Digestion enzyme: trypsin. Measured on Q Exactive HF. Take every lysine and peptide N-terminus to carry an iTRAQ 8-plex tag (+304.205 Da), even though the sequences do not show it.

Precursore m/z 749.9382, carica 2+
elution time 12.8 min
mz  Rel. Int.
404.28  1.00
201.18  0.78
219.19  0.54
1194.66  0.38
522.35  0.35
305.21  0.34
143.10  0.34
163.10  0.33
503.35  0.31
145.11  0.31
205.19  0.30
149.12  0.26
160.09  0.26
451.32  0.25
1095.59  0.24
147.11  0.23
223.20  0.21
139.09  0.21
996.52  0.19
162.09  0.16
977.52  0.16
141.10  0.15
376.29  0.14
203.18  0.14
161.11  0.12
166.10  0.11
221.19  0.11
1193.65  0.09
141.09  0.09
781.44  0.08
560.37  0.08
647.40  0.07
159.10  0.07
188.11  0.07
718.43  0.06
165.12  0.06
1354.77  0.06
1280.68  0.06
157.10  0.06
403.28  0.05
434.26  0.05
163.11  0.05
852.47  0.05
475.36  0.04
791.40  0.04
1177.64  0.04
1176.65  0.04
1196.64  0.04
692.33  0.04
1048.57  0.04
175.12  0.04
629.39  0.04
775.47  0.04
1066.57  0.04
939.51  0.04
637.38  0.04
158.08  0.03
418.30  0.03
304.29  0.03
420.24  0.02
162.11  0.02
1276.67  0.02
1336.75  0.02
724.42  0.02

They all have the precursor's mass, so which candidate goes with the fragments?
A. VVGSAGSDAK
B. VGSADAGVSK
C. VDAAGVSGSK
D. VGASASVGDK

Final answer: A, VVGSAGSDAK. The b and y ions that match come to 17 for A, 4 for B, 4 for C and 4 for D.

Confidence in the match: very high
Explained peaks: 305.21 [intact tag]; 376.29 [a1+]; 404.28 [b1+]; 451.32 [y1+]; 475.36 [a2+]; 503.35 [b2+]; 522.35 [y2+]; 560.37 [b3+]; 629.39 [b4-H2O+]; 637.38 [y3+]; 647.40 [b4+]; 718.43 [b5+]; 724.42 [y4+]; 775.47 [b6+]; 781.44 [y5+]; 852.47 [y6+]; 939.51 [y7+]; 977.52 [b8+]; 996.52 [y8+]; 1048.57 [b9+]; 1095.59 [y9+]